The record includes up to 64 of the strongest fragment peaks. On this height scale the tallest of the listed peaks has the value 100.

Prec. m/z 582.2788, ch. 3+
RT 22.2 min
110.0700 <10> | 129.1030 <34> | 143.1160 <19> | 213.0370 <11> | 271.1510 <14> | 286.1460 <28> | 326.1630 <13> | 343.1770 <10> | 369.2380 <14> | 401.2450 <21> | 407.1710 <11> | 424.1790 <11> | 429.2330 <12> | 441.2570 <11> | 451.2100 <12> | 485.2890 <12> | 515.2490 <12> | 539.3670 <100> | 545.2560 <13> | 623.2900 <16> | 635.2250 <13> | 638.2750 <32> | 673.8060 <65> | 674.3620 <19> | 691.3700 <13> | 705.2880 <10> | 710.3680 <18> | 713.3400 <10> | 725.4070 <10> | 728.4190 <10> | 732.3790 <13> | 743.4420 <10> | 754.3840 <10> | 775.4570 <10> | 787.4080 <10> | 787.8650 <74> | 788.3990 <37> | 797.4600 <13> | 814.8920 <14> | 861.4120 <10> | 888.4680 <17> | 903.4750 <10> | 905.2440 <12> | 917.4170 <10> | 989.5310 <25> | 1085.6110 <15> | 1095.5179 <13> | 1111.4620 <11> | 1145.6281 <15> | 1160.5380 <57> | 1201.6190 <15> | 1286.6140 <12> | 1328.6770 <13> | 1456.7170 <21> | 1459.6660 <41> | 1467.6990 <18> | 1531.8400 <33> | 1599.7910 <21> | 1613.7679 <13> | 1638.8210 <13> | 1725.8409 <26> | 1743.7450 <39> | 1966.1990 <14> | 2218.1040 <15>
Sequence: GLDLADALDDQDDGRR (confidence 0.90)
Theoretical neutral mass: 1743.8024 Da
Protein: CD99 antigen-like protein 2 (CD99L2, Q8TCZ2)
Location: 70-85
Taxon: Homo sapiens
Residues whose order the peaks leave open: G1-L2, L8-D9, D10-R16
Assignments: {"861.4120": "y7", "545.2560": "y9^2", "1160.5380": "y10", "638.2750": "y11^2", "673.8060": "y12^2", "1459.6660": "y13", "787.8650": "y14^2", "286.1460": "b3", "143.1160": "a2"}

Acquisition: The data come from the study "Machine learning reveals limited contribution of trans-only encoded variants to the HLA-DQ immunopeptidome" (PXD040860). The biological source of the sample is Homo sapiens. Sample details: run type: fraction series; strain: IHW09063; material: HLA-homozygous B lymphoblastoid cells; medium: RPMI with 15% fetal bovine serum and sodium pyruvate; extract: HLA-DQ-bound peptides (SPVL3 antibody affinity eluate); fraction: RP-HPLC fraction 21. The peptides were measured without protease digestion. MS used: TripleTOF 5600.